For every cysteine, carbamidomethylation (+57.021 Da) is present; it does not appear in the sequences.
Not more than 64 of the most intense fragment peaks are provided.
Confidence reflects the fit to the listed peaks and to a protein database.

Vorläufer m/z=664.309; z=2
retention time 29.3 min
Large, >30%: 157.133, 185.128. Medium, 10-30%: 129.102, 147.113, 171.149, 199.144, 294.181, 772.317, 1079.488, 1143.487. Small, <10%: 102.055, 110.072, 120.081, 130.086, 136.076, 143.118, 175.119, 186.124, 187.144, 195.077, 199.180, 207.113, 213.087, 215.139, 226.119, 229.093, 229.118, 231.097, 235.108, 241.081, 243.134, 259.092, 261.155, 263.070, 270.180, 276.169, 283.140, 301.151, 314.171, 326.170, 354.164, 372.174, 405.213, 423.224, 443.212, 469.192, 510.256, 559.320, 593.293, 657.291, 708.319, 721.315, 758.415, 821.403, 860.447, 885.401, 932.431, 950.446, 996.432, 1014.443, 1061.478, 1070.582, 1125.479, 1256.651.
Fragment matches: 147.113 (y1); 294.181 (y2); 423.224 (y3); 510.256 (y4); 657.291 (y5); 772.317 (y6); 885.401 (y7); 1014.443 (y8); 1143.487 (y9); 185.128 (b2); 314.171 (b3); 443.212 (b4); 129.102 (y1-H2O); 130.086 (y1-NH3); 276.169 (y2-H2O); 405.213 (y3-H2O); 593.293 (y5-CH4SO); 708.319 (y6-CH4SO); 821.403 (y7-CH4SO); 950.446 (y8-CH4SO); 996.432 (y8-H2O); 1079.488 (y9-CH4SO); 1125.479 (y9-H2O); 157.133 (a2); 215.139 (int. IE-CO); 229.118 (int. LD); 231.097 (int. EE-CO); 241.081 (int. EE-H2O); 243.134 (int. IE); 259.092 (int. EE); 263.070 (int. DM(ox)); 354.164 (int. IEE-H2O); 372.174 (int. IEE); 102.055 (immonium E); 120.081 (immonium F)
Proposed peptide: AIEELDM(ox)SEFK - high, 99%
Modified residues: oxidation on M7 | Calculated mass: 1326.6013 Da | Explained intensity: 79% | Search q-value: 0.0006 | From protein: Argininosuccinate lyase (argH, A3DBU0) | Organism: Acetivibrio thermocellus | Neutral mass: 1326.603 Da

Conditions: Sample details: organism: SEM1b microbial consortium (Ruminiclostridium thermocellum, Coprothermobacter proteolyticus, Methanothermobacter thermautotrophicus and others); material: cells from culture; medium: spruce cellulose medium; time: 23 h. Cleavage enzyme: trypsin. Data were collected with HCD fragmentation on Q Exactive.